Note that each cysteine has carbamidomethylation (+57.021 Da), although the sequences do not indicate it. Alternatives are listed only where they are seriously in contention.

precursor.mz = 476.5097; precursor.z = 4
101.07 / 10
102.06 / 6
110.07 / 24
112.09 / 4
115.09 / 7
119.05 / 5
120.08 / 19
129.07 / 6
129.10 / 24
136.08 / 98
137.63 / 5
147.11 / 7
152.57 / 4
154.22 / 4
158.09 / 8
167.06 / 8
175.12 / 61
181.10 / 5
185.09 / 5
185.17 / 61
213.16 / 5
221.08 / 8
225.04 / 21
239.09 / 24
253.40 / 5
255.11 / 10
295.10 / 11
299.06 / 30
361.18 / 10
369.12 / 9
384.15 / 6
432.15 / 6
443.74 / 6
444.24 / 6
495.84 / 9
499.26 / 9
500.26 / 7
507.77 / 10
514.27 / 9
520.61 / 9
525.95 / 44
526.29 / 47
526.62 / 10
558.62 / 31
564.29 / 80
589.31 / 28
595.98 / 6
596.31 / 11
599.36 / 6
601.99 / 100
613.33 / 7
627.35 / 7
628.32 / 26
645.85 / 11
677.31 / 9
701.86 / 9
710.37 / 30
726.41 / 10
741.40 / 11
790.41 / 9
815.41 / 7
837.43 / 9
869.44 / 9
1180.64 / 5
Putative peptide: VIDRELYQQLQRGER
P(correct): 99%
Elemental formula: C81H135N27O26
Taxon: Homo sapiens
Precursor neutral mass: 1902.010 Da
Residues whose order the peaks leave open: Q9-R12, G13-E14
Assigned peaks:
| m/z | ion |
|---|---|
| 101.07 | imm. Q |
| 102.06 | imm. E |
| 112.09 | imm. R-NH3 |
| 136.08 | imm. Y |
| 158.09 | y(1)-NH3 |
| 175.12 | y(1) |
| 181.10 | y(3) 2+ |
| 185.17 | a(2) |
| 213.16 | b(2) |
| 361.18 | y(3) |
| 443.74 | y(7) 2+ |
| 444.24 | y(7) 2+ M+1 |
| 500.26 | y(4)-NH3 |
| 507.77 | y(8) 2+ |
| 525.95 | y(12) 3+ |
| 526.29 | y(12) 3+ M+1 |
| 564.29 | y(13) 3+ |
| 589.31 | y(9) 2+ |
| 596.31 | b(5)-NH3 |
| 601.99 | y(14) 3+ |
| 613.33 | b(5) |
| 628.32 | y(5)-NH3 |
| 645.85 | y(10) 2+ |
| 701.86 | y(11)-NH3 2+ |
| 710.37 | y(11) 2+ |
| 726.41 | b(6) |
| 741.40 | y(6)-NH3 |
| 837.43 | y(13)-NH3 2+ |

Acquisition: The sample under study is from Homo sapiens. Conditions of this sample: material: peripheral blood mononuclear cells; treatment: untreated control; extract: nuclear proteins; method: Q Exactive LC-MS/MS. The digestion used trypsin. Spectra were acquired by HCD fragmentation.